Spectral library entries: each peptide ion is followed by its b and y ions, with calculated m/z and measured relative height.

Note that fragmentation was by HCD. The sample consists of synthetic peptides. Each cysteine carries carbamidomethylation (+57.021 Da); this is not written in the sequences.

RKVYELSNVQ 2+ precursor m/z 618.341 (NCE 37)
```
MZ=147.076|INT=100 "y1"
MZ=246.145|INT=36 "y2"
MZ=285.203|INT=4 "b2"
MZ=338.692|INT=4 "b5^2+"
MZ=384.272|INT=13 "b3"
MZ=395.235|INT=9 "b6^2+"
MZ=438.751|INT=7 "b7^2+"
MZ=495.772|INT=16 "b8^2+"
MZ=545.306|INT=10 "b9^2+"
MZ=547.335|INT=9 "b4"
MZ=676.378|INT=45 "b5"
MZ=789.462|INT=17 "b6"
MZ=876.494|INT=19 "b7"
MZ=990.537|INT=96 "b8"
MZ=1089.605|INT=11 "b9"
```

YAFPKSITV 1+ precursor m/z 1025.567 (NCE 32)
```
MZ=219.134|INT=8 "y2"
MZ=235.108|INT=21 "b2"
MZ=382.176|INT=11 "b3"
MZ=479.229|INT=6 "b4"
MZ=547.345|INT=8 "y5"
MZ=607.324|INT=7 "b5"
MZ=644.398|INT=100 "y6"
MZ=694.356|INT=37 "b6"
MZ=791.466|INT=21 "y7"
MZ=807.440|INT=27 "b7"
MZ=862.503|INT=2 "y8"
MZ=908.488|INT=8 "b8"
```

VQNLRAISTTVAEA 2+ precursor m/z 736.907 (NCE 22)
```
MZ=219.098|INT=17 "y2"
MZ=290.135|INT=33 "y3"
MZ=542.809|INT=33 "b10^2+"
MZ=592.343|INT=33 "b11^2+"
MZ=627.862|INT=100 "b12^2+"
MZ=692.383|INT=100 "b13^2+"
MZ=795.484|INT=33 "b7"
MZ=1084.611|INT=17 "b10"
MZ=1183.679|INT=50 "b11"
MZ=1254.716|INT=33 "b12"
```

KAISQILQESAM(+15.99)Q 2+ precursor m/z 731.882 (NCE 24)
```
MZ=147.076|INT=50 "y1"
MZ=200.139|INT=3 "b2"
MZ=294.112|INT=100 "y2"
MZ=313.223|INT=23 "b3"
MZ=365.149|INT=25 "y3"
MZ=400.255|INT=6 "b4"
MZ=452.181|INT=30 "y4"
MZ=506.295|INT=5 "b9^2+"
MZ=528.314|INT=13 "b5"
MZ=549.811|INT=5 "b10^2+"
MZ=581.224|INT=25 "y5"
MZ=585.330|INT=6 "b11^2+"
MZ=641.398|INT=48 "b6"
MZ=658.848|INT=27 "b12^2+"
MZ=709.282|INT=33 "y6"
MZ=754.482|INT=53 "b7"
MZ=822.366|INT=31 "y7"
MZ=882.541|INT=36 "b8"
MZ=935.450|INT=9 "y8"
MZ=1011.583|INT=35 "b9"
MZ=1063.509|INT=2 "y9"
MZ=1098.615|INT=21 "b10"
MZ=1150.541|INT=9 "y10"
MZ=1169.652|INT=42 "b11"
MZ=1263.625|INT=1 "y11"
MZ=1316.688|INT=26 "b12"
```

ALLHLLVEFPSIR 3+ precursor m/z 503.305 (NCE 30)
```
MZ=175.119|INT=5 "y1"
MZ=185.128|INT=4 "b2"
MZ=236.648|INT=40 "y4^2+"
MZ=288.203|INT=2 "y2"
MZ=310.182|INT=6 "y5^2+"
MZ=331.223|INT=2 "b6^2+"
MZ=375.235|INT=16 "y3"
MZ=435.271|INT=7 "b4"
MZ=472.288|INT=100 "y4"
MZ=548.355|INT=20 "b5"
MZ=605.851|INT=2 "y10^2+"
MZ=619.356|INT=25 "y5"
MZ=661.440|INT=28 "b6"
MZ=748.399|INT=16 "y6"
MZ=760.508|INT=20 "b7"
MZ=847.467|INT=4 "y7"
MZ=889.551|INT=29 "b8"
MZ=960.551|INT=2 "y8"
MZ=1036.619|INT=2 "b9"
```

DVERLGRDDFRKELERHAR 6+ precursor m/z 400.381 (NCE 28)
```
MZ=175.119|INT=4 "y1"
MZ=192.111|INT=1 "y3^2+"
MZ=215.103|INT=2 "b2"
MZ=246.156|INT=1 "y2"
MZ=270.162|INT=2 "y4^2+"
MZ=334.683|INT=2 "y5^2+"
MZ=383.215|INT=6 "y3"
MZ=391.225|INT=5 "y6^2+"
MZ=398.899|INT=2 "y9^3+"
MZ=447.921|INT=100 "y10^3+"
MZ=455.746|INT=2 "y7^2+"
MZ=471.244|INT=13 "b8^2+"
MZ=486.264|INT=2 "y11^3+"
MZ=519.794|INT=3 "y8^2+"
MZ=524.606|INT=1 "y12^3+"
MZ=528.757|INT=6 "b9^2+"
```